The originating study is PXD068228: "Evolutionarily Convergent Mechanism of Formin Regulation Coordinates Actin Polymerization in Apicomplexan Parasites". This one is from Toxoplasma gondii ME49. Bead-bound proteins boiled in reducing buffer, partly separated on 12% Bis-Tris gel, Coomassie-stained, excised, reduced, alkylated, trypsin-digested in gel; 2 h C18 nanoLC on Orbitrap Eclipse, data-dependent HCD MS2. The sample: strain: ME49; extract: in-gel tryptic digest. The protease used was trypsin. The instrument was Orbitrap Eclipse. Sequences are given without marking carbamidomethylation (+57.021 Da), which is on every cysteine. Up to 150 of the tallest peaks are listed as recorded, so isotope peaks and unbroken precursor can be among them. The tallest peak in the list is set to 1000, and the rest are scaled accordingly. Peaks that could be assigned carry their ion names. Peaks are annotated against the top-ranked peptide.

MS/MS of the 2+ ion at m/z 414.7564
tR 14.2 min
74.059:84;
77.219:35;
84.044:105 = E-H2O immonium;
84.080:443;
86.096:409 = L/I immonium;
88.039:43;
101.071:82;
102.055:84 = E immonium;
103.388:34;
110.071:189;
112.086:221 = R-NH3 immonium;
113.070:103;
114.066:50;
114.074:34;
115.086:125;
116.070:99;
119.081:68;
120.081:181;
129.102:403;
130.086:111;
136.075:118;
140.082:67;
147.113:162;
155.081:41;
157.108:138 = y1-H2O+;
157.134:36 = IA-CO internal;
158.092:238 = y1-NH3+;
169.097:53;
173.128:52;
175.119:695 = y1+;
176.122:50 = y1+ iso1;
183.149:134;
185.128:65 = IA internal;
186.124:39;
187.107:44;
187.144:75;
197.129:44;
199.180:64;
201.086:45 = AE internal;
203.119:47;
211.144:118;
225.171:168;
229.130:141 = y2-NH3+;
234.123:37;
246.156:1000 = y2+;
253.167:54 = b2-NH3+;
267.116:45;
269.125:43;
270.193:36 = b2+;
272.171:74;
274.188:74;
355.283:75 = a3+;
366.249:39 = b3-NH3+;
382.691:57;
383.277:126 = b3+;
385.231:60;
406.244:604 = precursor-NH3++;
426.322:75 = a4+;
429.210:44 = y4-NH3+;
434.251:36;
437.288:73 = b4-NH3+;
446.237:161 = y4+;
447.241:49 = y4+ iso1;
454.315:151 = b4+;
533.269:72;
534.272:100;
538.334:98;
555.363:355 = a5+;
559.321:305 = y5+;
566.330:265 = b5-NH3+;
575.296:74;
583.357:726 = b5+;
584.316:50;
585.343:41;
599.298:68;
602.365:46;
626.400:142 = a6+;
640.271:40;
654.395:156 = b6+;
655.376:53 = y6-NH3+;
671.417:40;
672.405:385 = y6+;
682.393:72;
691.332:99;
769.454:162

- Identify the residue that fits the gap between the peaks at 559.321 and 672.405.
  They sit 113.084 apart, and that matches leucine or isoleucine (L/I) (residue mass 113.084).

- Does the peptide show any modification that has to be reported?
  No modifications to list.

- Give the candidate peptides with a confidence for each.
  RLIAEAR, 0.99

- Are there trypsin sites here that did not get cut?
  Missed cleavage count: 1; located after R1.

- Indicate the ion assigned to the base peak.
  The annotation at m/z 246.156 is y2+, which stands for the last 2 residues (AR), charge 1+.